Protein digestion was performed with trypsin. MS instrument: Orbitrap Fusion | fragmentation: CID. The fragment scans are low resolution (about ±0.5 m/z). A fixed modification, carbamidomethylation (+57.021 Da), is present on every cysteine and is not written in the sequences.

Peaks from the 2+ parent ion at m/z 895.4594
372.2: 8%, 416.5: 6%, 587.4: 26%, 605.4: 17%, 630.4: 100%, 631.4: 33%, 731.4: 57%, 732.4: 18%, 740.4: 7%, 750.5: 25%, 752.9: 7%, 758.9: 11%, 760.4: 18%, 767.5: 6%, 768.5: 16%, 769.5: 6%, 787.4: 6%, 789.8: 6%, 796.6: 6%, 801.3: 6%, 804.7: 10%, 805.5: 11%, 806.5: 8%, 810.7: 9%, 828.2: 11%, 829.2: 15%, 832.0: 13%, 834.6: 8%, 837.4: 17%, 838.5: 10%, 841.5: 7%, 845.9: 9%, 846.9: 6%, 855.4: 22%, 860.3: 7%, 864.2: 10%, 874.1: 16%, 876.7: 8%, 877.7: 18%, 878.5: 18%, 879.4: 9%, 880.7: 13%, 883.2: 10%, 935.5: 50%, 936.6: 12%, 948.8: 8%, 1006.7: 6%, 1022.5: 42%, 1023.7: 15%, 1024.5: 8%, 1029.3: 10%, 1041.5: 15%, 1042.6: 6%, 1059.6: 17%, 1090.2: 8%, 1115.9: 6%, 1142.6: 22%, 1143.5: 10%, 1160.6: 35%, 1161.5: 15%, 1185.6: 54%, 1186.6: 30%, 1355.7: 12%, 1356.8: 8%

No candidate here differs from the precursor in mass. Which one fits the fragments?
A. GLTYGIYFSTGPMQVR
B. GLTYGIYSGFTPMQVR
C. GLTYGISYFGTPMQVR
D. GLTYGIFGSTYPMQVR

Best fit: B
The number of matched b and y ions is 8 for A, 13 for B, 10 for C and 7 for D.

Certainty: 0.99
Matched peaks:
  630.4 y5
  731.4 y6
  878.5 y7
  935.5 y8
  1022.5 y9
  1185.6 y10
  1355.7 y12
  810.7 y14^2+
  605.4 b6
  768.5 b7
  855.4 b8
  1059.6 b10
  1160.6 b11
  587.4 b6-H2O
  837.4 b8-H2O
  1041.5 b10-H2O
  1142.6 b11-H2O
  740.4 a7
  631.4 y5 isotope
  732.4 y6 isotope
  769.5 b7 isotope
  838.5 b8-H2O isotope
  879.4 y7 isotope
  936.6 y8 isotope
  1023.7 y9 isotope
  1042.6 b10-H2O isotope
  1143.5 b11-H2O isotope
  1161.5 b11 isotope
  1186.6 y10 isotope
  1356.8 y12 isotope